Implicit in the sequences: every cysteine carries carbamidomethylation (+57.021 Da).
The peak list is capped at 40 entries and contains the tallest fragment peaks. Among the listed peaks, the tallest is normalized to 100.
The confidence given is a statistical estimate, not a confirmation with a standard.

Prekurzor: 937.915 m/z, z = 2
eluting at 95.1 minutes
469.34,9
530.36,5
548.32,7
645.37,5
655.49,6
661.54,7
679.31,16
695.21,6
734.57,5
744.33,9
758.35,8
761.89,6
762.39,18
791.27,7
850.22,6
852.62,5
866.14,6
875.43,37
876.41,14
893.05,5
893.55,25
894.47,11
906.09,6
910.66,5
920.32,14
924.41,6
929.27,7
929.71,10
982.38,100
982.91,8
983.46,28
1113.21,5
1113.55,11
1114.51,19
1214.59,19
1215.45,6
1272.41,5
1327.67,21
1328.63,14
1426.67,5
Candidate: GYDLVLTMPESM(+15.99)SMER
Certainty: uncertain
Runners-up: GYDLVLTMPESMSM(+15.99)ER [outside chance]
Observed mass: 1873.815 Da
Annotated peaks for the leading candidate: y8 = 982.38, y9 = 1113.55, y10 = 1214.59, y11 = 1327.67, y12 = 1426.67, b5 = 548.32, b6 = 661.54, b7 = 762.39, b8 = 893.55, y11-H2O²⁺ = 655.49, b5-H2O = 530.36, b8-H2O = 875.43, a7 = 734.57, b8-H2O M+1 = 876.41, b8 M+1 = 894.47, y10 M+1 = 1215.45, y11 M+1 = 1328.63

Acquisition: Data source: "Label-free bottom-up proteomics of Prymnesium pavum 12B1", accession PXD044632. Sample origin: Prymnesium parvum. Experimental condition: strain: 12B1; material: lyophilized cell pellet; extract: tryptic peptides (urea/SDS lysate). Protease for the digest: trypsin. Instrument = Orbitrap Fusion; fragmentation = CID. Expect fragment mass errors of up to 0.5 m/z.